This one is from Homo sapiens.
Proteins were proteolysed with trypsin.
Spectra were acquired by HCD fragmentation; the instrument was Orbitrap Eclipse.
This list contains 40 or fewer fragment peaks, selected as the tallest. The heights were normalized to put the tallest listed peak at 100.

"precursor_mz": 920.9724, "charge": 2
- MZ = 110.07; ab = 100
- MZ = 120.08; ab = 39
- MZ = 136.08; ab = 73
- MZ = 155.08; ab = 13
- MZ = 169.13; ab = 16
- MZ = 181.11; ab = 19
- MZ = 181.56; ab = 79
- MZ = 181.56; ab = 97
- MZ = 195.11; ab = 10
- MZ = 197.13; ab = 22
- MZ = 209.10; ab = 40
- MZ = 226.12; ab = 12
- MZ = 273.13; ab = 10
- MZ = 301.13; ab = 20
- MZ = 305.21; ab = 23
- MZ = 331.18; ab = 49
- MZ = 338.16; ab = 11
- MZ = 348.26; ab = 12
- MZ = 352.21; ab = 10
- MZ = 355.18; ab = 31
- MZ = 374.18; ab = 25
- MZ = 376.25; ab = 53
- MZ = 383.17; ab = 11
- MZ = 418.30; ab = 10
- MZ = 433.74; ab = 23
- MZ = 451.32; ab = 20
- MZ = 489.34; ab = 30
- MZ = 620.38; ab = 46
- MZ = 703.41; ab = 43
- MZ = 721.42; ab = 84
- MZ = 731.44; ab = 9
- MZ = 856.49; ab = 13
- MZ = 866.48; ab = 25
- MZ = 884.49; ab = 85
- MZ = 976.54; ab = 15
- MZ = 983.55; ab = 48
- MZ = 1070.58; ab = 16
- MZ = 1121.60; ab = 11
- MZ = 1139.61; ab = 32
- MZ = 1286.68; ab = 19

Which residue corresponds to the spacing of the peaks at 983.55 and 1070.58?
A difference of 87.03 is observed; it matches serine (S), residue mass 87.03.

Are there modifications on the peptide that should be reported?
Yes (a TMTpro tag on the N-terminus).

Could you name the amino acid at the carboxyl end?
F = phenylalanine.

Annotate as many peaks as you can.
- 110.07: H immonium
- 120.08: F immonium
- 136.08: Y immonium
- 181.11: internal-HA-CO
- 209.10: internal-HA
- 273.13: internal-YH-CO
- 301.13: internal-YH
- 305.21: intact tag
- 348.26: a1
- 374.18: y3
- 376.25: b1
- 489.34: b2
- 620.38: b3
- 703.41: b4-H2O
- 721.42: b4
- 856.49: a5
- 866.48: b5-H2O
- 884.49: b5
- 983.55: b6
- 1070.58: b7
- 1139.61: b8-H2O
- 1286.68: b9-H2O

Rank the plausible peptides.
(tmtpro)-AIMTYVSSFYHAF
Reliability: firm, 99%

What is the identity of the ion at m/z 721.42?
What appears at m/z 721.42 is b4, namely the first 4 residues (AIMT), charge 1+.

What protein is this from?
Alpha-actinin-1 (ACTN1, P12814), residues 237 to 249 (shared; other genes: 1).

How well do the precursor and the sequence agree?
Calculation gives m/z 920.9668, hence an error of +6.1 ppm.